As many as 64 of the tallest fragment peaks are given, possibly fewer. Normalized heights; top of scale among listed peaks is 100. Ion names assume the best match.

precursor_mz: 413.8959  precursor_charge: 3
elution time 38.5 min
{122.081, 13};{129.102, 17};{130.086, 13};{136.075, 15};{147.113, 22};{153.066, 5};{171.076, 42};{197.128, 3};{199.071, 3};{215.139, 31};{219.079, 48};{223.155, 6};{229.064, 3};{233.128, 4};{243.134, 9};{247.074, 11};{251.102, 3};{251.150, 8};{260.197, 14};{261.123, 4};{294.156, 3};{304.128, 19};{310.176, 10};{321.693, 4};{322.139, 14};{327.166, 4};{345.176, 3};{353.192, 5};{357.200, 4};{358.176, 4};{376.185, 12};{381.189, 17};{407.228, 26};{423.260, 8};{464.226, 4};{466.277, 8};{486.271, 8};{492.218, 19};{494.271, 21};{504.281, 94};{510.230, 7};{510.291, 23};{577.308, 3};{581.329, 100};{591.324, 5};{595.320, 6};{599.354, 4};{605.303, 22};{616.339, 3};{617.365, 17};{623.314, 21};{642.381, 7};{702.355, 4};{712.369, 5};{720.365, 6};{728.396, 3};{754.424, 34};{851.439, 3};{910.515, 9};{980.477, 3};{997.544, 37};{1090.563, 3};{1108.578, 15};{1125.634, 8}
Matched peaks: 147.113 (y1 +K), 310.176 (y2 +Y), 407.228 (y3 +P), 504.281 (y4 +P), 617.365 (y5 +L), 754.424 (y6 +H), 910.515 (y8 +GV), 997.544 (y9 +S), 243.134 (b2 +LE), 623.314 (b6), 129.102 (y1-H2O), 130.086 (y1-NH3), 486.271 (y4-H2O), 1108.578 (y10-H2O), 605.303 (b6-H2O), 215.139 (a2), 595.320 (a6), 223.155 (int. HL-CO), 233.128 (int. PY-CO), 251.150 (int. HL), 261.123 (int. PY), 294.156 (int. GVH), 358.176 (int. PPY), 381.189 (int. SGVH), 136.075 (immonium Y)
Likeliest peptide: LESGVHLPPYK 0.99
Chemical formula: C58H90N14O16; Calculated mass: 1238.6659 Da; Matched intensity: 50%; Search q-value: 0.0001; Measured neutral mass: 1238.666 Da
Likely co-fragmented peptide: DMASYLK, charge 2, m/z 414.20; its peaks: 247.074 (b2), 260.197 (y2), 423.260 (y3), 510.291 (y4), 581.329 (y5), 712.369 (y6)

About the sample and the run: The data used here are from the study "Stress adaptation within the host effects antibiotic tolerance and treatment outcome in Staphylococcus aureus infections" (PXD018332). The origin of the sample is Staphylococcus aureus. Sample details: extract: insoluble protein fraction, trypsin digest. The peptides result from digestion with trypsin. Note that the instrument was Q Exactive.